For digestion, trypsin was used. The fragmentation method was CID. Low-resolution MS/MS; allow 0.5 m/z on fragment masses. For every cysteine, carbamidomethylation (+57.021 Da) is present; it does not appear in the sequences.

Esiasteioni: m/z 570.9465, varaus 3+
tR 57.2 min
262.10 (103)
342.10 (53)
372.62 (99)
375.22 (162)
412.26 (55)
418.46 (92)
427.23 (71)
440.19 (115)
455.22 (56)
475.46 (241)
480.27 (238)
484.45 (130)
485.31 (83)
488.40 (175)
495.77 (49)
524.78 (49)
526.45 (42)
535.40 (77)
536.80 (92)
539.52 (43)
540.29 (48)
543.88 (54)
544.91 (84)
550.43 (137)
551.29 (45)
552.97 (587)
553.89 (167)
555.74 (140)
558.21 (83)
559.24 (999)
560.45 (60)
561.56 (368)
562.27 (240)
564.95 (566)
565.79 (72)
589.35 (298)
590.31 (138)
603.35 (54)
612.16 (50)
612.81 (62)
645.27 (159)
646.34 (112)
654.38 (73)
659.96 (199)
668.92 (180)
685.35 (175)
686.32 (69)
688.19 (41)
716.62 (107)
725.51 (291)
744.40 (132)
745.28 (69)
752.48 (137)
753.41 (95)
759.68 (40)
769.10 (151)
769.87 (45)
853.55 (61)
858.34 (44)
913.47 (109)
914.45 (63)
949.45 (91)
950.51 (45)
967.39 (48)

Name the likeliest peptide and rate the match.
HMDGFGVNTYTLISR, probability 99%

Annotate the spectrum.
262.10 y2 | 375.22 y3 | 488.40 y4 | 589.35 y5 | 752.48 y6 | 853.55 y7 | 427.23 y7^2 | 484.45 y8^2 | 645.27 b6 | 744.40 b7 | 372.62 b7^2 | 858.34 b8 | 480.27 b9^2 | 668.92 b12^2 | 725.51 b13^2 | 769.10 b14^2 | 418.46 y7-H2O^2 | 475.46 y8-H2O^2 | 552.97 b10-H2O^2 | 659.96 b12-H2O^2 | 716.62 b13-H2O^2 | 564.95 p-H2O^3 | 590.31 y5 13C | 745.28 b7 13C

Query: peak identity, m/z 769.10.
Assignment for m/z 769.10: b14^2, i.e. the first 14 residues (HMDGFGVNTYTLIS), charge 2+.

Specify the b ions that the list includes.
b6, b7, b8, b9, b12, b13 and b14.